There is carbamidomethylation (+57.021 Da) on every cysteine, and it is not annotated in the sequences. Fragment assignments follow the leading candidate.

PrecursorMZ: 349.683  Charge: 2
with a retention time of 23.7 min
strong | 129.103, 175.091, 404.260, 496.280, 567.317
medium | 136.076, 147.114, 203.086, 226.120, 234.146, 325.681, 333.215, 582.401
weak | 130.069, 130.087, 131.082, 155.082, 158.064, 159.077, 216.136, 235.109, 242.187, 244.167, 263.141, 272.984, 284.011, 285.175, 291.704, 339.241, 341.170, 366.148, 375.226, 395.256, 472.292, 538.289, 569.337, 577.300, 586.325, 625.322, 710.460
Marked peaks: y1 +K 147.11, y2 +S 234.15, y3 +V 333.22, y4 +Y 496.28, y5 +A 567.32, b2 +MA 203.09, b3 +Y 366.15, y1-H2O 129.10, y1-NH3 130.09, y2-H2O 216.14, a2 175.09, parent-NH3++ 341.17, AY internal 235.11, YV internal 263.14, Y immonium 136.08
Putative peptide: MAYVSK
Confidence: high
Molecular formula: C31H51N7O9S
Theoretical neutral mass: 697.3469 Da
Cleavages seen: 5 of 5
Protein: Alpha-1-syntrophin (SNTA1, Q13424)
Position in protein: 219-224
Protein's organism: Homo sapiens
Neutral mass: 697.351 Da

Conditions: Biological source: Homo sapiens. Cleavage enzyme: trypsin. How were the ions fragmented? By HCD.